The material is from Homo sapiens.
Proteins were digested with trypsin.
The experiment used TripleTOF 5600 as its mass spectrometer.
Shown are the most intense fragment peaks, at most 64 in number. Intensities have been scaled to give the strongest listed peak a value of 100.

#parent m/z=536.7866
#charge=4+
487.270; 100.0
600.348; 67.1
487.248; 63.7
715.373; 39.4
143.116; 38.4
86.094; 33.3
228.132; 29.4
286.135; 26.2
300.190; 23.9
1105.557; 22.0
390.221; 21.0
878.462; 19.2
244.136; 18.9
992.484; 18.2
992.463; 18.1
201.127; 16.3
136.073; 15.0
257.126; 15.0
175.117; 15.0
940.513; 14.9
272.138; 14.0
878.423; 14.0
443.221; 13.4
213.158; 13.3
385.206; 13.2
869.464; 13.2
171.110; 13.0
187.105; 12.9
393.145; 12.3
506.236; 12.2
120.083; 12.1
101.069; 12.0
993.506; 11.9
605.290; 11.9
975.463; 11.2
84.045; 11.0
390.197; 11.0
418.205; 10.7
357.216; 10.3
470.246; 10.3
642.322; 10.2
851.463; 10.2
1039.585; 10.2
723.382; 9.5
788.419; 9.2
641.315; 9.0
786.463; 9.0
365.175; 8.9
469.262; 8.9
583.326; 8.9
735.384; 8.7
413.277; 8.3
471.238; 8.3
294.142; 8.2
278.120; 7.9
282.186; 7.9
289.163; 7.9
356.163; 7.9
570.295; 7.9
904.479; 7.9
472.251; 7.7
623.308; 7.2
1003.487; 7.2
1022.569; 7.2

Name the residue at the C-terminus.
That is arginine (R).

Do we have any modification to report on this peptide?
Negative.

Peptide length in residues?
Its length is 19 residues.

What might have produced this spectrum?
#1 GIDVQQVSLVINYDLPTNR | 99%

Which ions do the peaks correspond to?
Q-NH3 immonium 84.045
L/I immonium 86.094
Y immonium 136.073
a2 143.116
b2 171.110
y1 175.117
LV internal 213.158
VQ internal 228.132
y4^2 244.136
QQ internal 257.126
y2-NH3 272.138
b3 286.135
y2 289.163
VSL internal 300.190
b4 385.206
SLVI internal 413.277
QQVS internal 443.221
y4 487.270
y5-NH3 583.326
y5 600.348
b6-H2O 623.308
b6 641.315
y6 715.373
y7 878.423
b9 940.513
y8-NH3 975.463
y8 992.484
b10-NH3 1022.569
b10 1039.585
y9 1105.557